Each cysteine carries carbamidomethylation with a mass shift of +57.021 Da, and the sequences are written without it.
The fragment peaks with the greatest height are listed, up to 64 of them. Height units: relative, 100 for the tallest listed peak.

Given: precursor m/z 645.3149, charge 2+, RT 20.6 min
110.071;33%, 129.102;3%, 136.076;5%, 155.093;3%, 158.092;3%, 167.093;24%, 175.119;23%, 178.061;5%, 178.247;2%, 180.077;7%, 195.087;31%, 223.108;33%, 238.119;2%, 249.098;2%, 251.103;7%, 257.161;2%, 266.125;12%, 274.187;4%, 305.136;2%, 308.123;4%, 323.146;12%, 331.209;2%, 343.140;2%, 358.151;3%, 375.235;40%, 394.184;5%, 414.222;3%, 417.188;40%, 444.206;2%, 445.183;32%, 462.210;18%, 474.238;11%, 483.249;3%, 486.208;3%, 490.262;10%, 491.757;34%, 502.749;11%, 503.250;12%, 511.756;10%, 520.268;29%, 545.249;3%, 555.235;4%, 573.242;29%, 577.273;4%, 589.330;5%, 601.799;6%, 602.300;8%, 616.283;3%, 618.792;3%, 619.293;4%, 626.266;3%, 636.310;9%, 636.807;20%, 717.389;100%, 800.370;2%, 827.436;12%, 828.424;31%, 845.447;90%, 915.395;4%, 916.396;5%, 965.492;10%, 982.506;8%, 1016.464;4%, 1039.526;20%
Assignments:
717.389,y7
845.447,y8
417.188,a4
375.235,y3
491.757,y9^2
110.071,Imm-H
223.108,a2
445.183,b4
195.087,int(GH)
828.424,y8-NH3
520.268,y10^2
573.242,b5
167.093,int(GH-CO)
175.119,y1
1039.526,y10
636.807,prec-NH3^2
266.125,int(HQ)
323.146,int(GHQ)
827.436,y8-H2O
490.262,y4
511.756,y10-NH3^2
636.310,prec-H2O^2
982.506,y9
602.300,y11^2+i
251.103,b2
601.799,y11^2
589.330,y5
136.076,Imm-Y
916.396,b9+i
394.184,int(GHQA)
274.187,y2
915.395,b9
555.235,b5-H2O
308.123,b3
626.266,b6-H2O
545.249,a5
358.151,int(YGH)
414.222,y8-H2O^2
483.249,y9-NH3^2
158.092,y1-NH3
486.208,int(YGHQ)
800.370,b8
257.161,y2-NH3
Interpretation: SYGHQAGVDTVR
Confidence: very strong
Close rivals: none in contention
Formula: C54H84N18O19
Bonds covered: 10 of 11
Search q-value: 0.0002
Neutral mass: 1288.615 Da
Order not shown by the fragments: A6-G7

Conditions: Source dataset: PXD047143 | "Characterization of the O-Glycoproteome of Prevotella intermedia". This one is from Prevotella intermedia ATCC 25611 = DSM 20706. Experimental condition: strain: ATCC 25611. Digest: trypsin. The peptide ions were fragmented by HCD; the mass spectrometer was Orbitrap Fusion Lumos.